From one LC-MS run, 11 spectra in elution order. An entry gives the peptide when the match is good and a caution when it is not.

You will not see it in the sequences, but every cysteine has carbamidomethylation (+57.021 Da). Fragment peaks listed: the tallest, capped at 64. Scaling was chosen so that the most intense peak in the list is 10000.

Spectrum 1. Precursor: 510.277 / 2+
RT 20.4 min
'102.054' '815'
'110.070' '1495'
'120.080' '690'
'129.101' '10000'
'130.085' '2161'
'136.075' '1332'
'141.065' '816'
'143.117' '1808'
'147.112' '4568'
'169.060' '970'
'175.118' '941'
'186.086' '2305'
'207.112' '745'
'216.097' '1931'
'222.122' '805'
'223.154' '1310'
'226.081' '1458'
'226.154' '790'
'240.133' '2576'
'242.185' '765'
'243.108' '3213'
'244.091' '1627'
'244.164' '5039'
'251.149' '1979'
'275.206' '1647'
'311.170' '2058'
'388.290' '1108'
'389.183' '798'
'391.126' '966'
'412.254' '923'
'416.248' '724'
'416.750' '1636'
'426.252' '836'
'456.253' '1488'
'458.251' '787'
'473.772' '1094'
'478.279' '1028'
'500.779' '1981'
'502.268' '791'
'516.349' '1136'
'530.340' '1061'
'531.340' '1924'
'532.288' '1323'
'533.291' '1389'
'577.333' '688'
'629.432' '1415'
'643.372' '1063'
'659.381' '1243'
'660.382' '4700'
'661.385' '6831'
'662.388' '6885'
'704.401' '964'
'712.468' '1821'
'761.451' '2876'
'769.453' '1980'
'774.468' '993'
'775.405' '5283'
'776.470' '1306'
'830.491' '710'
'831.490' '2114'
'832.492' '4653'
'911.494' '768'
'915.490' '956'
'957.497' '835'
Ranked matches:
  NEM[+15.9949]IQLKK (confidence 0.90)
Molecular formula: C43H78N12O14S; Theoretical neutral mass: 1018.5481 Da; Explained intensity: 27%; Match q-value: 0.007
Peak assignments: 147.112 is y1; 275.206 is y2; 388.290 is y3; 516.349 is y4; 629.432 is y5; 776.470 is y6; 244.091 is b2; 391.126 is b3; 129.101 is y1-H2O; 130.085 is y1-NH3; 712.468 is y6-CH4SO; 226.081 is b2-H2O; 216.097 is a2; 478.279 is precursor-CH4SO(2+); 102.054 is imm. E

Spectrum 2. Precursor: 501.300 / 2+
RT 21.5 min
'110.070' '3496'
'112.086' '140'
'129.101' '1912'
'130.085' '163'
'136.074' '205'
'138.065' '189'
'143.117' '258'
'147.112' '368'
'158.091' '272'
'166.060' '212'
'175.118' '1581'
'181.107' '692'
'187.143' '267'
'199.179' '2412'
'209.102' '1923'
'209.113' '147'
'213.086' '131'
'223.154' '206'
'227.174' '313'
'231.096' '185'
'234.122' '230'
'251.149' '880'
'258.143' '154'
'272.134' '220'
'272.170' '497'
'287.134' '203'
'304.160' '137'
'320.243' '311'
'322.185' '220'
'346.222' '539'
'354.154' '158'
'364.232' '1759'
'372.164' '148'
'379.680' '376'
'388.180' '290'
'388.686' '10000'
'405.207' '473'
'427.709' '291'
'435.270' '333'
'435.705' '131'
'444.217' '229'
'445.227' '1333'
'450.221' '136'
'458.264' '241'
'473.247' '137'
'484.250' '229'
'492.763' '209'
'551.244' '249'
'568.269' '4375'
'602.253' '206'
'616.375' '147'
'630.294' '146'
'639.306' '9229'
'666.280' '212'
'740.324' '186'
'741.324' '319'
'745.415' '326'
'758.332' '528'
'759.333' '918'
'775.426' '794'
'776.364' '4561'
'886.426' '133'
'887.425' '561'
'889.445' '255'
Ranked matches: unknown
A peptide near this m/z would explain some peaks: LLHAYTER (2+), giving 175.118 is y1; 227.174 is b2; 304.160 is y2; 364.232 is b3; 405.207 is y3; 435.270 is b4; 568.269 is y4; 639.306 is y5; 776.364 is y6

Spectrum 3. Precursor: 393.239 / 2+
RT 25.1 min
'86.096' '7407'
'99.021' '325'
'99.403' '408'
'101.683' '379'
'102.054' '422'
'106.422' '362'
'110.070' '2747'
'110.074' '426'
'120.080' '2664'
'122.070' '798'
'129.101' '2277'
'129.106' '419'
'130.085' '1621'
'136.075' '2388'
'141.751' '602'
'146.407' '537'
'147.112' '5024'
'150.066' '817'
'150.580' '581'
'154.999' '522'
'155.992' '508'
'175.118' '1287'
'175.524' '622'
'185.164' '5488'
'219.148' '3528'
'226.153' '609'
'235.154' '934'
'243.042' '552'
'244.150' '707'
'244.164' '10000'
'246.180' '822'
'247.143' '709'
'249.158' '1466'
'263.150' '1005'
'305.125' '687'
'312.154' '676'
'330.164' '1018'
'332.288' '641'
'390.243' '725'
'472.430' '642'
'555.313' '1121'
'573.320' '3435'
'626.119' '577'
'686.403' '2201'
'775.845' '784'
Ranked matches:
  VIESLPK (confidence 0.70)
  another sequence or form (confidence 0.30)
Peak assignments: 147.112 is y1; 244.164 is y2; 573.320 is y5; 686.403 is y6; 129.101 is y1-H2O; 130.085 is y1-NH3; 226.153 is y2-H2O; 555.313 is y5-H2O; 185.164 is a2; 312.154 is internal IES-H2O; 330.164 is internal IES; 86.096 is imm. L/I; 102.054 is imm. E

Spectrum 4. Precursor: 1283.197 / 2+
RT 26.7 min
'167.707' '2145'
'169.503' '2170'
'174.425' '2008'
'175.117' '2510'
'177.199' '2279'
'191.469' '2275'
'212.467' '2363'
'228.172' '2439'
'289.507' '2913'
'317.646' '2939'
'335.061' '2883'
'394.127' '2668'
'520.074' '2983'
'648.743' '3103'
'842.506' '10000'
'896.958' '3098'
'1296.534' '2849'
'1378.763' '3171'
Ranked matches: no reliable match

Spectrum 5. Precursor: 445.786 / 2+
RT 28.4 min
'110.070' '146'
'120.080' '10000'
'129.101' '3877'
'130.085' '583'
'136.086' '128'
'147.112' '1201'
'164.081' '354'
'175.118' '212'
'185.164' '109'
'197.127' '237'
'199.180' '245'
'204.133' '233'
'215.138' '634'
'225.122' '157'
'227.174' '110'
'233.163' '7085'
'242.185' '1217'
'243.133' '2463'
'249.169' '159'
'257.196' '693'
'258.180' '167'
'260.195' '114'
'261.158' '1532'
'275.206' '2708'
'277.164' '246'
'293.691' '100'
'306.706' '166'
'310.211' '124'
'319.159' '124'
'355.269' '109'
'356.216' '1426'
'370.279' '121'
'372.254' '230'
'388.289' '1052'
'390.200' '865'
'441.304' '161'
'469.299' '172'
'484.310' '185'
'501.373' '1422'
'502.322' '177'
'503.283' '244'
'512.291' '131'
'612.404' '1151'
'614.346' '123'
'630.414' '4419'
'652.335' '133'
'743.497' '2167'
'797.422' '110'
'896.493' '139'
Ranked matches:
  FLELIKK (confidence 0.45)
  FLELLKK (confidence 0.45)
The sequence fits with Ile and with Leu.
Peak assignments (top candidate): 147.112 is y1; 275.206 is y2; 388.289 is y3; 501.373 is y4; 630.414 is y5; 743.497 is y6; 372.254 is y6(2+); 261.158 is b2; 390.200 is b3; 503.283 is b4; 129.101 is y1-H2O; 130.085 is y1-NH3; 257.196 is y2-H2O; 258.180 is y2-NH3; 370.279 is y3-H2O; 612.404 is y5-H2O; 306.706 is y5-H2O(2+); 233.163 is a2; 199.180 is internal LI-CO; 215.138 is internal LE-CO; 225.122 is internal LE-H2O; 227.174 is internal LI; 242.185 is internal IK; 243.133 is internal LE; 355.269 is internal LIK; 356.216 is internal LEL; 469.299 is internal LELI; 484.310 is internal ELIK; 120.080 is imm. F

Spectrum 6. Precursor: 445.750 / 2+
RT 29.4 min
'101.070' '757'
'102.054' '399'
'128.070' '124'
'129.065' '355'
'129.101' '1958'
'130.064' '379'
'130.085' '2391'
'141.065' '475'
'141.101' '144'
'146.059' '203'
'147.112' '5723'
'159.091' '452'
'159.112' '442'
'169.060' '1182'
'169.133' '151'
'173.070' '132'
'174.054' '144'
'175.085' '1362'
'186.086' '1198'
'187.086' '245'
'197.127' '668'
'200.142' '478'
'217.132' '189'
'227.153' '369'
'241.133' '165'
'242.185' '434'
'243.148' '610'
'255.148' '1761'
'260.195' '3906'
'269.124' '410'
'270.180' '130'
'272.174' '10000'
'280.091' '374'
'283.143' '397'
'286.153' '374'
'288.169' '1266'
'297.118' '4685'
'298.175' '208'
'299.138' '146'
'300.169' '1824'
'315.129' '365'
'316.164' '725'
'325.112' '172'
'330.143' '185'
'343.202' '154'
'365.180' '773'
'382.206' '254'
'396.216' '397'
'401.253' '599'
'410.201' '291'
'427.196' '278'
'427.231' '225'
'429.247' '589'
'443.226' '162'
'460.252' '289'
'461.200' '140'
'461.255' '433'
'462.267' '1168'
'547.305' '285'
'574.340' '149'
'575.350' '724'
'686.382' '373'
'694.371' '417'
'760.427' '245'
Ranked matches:
  VPFTDIAK (confidence 0.65)
  another sequence or form (confidence 0.35)
Peak assignments: 147.112 is y1; 547.305 is y5; 694.371 is y6; 396.216 is y7(2+); 197.127 is b2; 129.101 is y1-H2O; 130.085 is y1-NH3; 427.231 is b4-H2O; 169.133 is a2

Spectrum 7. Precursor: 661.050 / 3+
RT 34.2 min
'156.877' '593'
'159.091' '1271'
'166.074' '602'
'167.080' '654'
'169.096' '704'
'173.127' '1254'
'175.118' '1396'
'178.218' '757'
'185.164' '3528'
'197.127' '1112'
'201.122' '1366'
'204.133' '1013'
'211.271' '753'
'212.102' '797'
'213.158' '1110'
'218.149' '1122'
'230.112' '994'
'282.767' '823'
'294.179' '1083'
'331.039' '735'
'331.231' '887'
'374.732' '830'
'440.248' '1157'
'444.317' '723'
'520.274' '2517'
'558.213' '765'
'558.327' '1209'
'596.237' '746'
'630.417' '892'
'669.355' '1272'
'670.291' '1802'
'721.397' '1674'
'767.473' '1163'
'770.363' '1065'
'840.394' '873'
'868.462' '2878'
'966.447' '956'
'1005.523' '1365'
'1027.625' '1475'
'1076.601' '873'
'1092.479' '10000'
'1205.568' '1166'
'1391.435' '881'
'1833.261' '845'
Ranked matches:
  ETKVTQPAVFLHSVILAK (confidence 0.90)
Molecular formula: C92H153N23O25; Theoretical neutral mass: 1980.1408 Da; Explained intensity: 17%; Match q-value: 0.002
Peak assignments: 218.149 is y2; 331.231 is y3; 444.317 is y4; 630.417 is y6; 767.473 is y7; 1027.625 is y9; 201.122 is y2-NH3; 440.248 is b4-H2O; 669.355 is b6-H2O

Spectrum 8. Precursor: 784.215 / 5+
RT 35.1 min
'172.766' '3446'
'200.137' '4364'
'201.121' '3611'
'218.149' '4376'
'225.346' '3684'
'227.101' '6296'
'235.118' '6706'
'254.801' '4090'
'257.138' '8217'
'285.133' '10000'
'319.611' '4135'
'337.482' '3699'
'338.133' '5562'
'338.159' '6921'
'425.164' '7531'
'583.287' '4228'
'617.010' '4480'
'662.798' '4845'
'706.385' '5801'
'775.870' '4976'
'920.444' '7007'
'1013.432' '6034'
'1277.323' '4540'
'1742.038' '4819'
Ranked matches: not identified

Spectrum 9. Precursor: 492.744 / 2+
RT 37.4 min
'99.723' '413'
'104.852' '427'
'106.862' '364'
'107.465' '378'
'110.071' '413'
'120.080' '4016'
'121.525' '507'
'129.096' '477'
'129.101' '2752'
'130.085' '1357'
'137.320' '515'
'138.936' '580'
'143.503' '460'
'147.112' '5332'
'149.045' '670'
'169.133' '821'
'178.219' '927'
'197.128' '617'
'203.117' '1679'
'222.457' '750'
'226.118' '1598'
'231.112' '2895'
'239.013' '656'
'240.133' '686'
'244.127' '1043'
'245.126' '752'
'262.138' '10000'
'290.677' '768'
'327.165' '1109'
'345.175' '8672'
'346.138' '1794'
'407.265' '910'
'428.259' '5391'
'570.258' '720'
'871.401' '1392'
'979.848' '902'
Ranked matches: not identified

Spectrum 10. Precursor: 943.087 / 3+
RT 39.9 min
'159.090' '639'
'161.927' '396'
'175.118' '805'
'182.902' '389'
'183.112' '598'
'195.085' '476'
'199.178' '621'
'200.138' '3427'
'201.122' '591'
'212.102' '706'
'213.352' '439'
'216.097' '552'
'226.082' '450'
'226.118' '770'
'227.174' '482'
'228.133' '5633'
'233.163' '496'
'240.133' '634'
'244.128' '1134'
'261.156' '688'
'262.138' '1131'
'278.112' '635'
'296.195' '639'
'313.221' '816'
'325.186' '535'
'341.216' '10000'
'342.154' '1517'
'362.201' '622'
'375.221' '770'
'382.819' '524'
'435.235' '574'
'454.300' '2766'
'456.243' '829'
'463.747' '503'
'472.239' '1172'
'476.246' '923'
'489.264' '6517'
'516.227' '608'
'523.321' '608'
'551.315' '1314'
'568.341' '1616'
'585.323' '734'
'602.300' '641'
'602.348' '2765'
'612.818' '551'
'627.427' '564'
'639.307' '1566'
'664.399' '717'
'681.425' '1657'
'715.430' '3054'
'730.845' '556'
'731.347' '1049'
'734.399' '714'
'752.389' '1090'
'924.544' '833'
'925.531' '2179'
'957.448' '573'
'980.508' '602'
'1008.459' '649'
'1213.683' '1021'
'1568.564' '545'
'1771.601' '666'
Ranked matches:
  FGHLFEYNM[+15.9949]TSDDFQNLLYNTNK (confidence 0.90)
Molecular formula: C127H179N31O41S; Theoretical neutral mass: 2826.2595 Da; Explained intensity: 13%; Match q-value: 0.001
Peak assignments: 261.156 is y2; 362.201 is y3; 476.246 is y4; 639.307 is y5; 752.389 is y6; 342.154 is b3; 602.300 is b5; 731.347 is b6; 1008.459 is b8; 244.128 is y2-NH3

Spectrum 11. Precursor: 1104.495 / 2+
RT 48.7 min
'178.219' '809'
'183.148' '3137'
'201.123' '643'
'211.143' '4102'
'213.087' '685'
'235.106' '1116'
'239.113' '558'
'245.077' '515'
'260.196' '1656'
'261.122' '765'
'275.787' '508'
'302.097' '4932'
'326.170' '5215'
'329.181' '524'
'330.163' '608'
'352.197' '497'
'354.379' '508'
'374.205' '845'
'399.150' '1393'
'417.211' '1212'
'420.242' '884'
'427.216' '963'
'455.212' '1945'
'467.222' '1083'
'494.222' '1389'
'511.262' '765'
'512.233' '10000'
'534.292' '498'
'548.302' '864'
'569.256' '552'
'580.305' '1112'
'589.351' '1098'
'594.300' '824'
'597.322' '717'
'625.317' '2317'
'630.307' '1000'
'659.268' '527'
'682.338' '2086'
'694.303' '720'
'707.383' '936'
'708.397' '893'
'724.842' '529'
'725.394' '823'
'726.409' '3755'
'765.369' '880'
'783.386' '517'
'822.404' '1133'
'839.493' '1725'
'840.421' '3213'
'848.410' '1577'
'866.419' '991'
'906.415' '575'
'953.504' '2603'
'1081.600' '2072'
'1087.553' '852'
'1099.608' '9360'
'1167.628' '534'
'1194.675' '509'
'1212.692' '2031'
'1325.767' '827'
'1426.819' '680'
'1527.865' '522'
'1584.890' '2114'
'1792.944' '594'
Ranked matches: unidentified

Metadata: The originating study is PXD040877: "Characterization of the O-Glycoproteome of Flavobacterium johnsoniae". The sample originates from Flavobacterium johnsoniae UW101. The sample: strain: UW101; material: soluble fraction; extract: SDS-PAGE gel bands, trypsin digest. The protein sample was treated with trypsin for digestion. Acquisition was done on Orbitrap Fusion Lumos.